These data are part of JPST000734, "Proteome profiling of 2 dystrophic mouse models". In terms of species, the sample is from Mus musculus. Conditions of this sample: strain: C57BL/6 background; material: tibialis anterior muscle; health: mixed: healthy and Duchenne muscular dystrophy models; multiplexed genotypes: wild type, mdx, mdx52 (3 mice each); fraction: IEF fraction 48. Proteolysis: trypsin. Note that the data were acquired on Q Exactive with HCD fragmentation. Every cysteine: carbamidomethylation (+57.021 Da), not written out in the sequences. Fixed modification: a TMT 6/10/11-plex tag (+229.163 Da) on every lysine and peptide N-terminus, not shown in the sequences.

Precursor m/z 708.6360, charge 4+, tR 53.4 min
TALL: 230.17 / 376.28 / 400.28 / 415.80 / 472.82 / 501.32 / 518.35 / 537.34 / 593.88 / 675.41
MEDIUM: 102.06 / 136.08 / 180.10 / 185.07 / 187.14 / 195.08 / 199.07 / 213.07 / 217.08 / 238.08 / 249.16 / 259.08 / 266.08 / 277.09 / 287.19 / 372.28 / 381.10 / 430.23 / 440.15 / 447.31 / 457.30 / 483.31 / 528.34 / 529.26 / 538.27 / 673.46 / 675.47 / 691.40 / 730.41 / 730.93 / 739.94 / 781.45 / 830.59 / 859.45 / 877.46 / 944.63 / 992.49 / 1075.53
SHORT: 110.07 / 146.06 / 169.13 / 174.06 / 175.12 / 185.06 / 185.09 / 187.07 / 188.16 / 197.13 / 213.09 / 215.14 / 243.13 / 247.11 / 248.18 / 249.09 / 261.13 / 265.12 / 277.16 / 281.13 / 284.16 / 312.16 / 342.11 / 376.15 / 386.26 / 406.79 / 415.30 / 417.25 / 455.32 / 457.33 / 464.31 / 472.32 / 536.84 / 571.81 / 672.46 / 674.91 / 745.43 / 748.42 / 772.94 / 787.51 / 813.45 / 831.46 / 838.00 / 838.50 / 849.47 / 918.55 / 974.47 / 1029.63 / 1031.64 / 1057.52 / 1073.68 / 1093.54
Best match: GITW[Trp->Kynurenin]GEDTLM[Oxidation]EYLENPKK (0.90)
Calculated mass: 2830.5031 Da; Precursor mass error: +4.1 ppm; Share of listed intensity explained: 69%; Bonds covered: 16 of 17; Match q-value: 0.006; From protein: Cytochrome c, somatic (Cycs, P62897); Position in protein: 57-74; Species: Mus musculus; Neutral mass: 2830.515 Da
Peak assignments: 415.80: y3²⁺; 501.32: b3; 472.82: y4²⁺; 593.88: y6²⁺; 230.17: whole tag; 400.28: b2; 537.34: y5²⁺; 675.41: y7²⁺; 376.28: y1; 781.45: y9-CH4SO²⁺; 739.94: y8²⁺; 830.59: y3; 372.28: a2; 136.08: imm Y; 287.19: b1; 277.09: internal M[Oxidation]E; 217.08: internal DT; 259.08: internal M[Oxidation]E-H2O; 877.46: b6; 730.93: y8-H2O²⁺; 859.45: b6-H2O; 992.49: b7; 1075.53: b8-H2O; 199.07: internal DT-H2O; 691.40: b4; 944.63: y4; 187.14: internal IT-CO; 249.16: internal YL-CO; 730.41: b5-H2O; 440.15: internal M[Oxidation]EY; 528.34: y5-H2O²⁺; 483.31: b3-H2O; 102.06: imm E; 813.45: y9²⁺; 455.32: internal PK; 974.47: b7-H2O; 748.42: b5; 197.13: internal IT-H2O; 464.31: y4-NH3²⁺; 243.13: internal LE; 187.07: internal GE; 249.09: internal M[Oxidation]E-CO; 1093.54: b8; 215.14: internal IT; 261.13: internal LM[Oxidation]; 849.47: a6; 277.16: internal YL; 1073.68: y5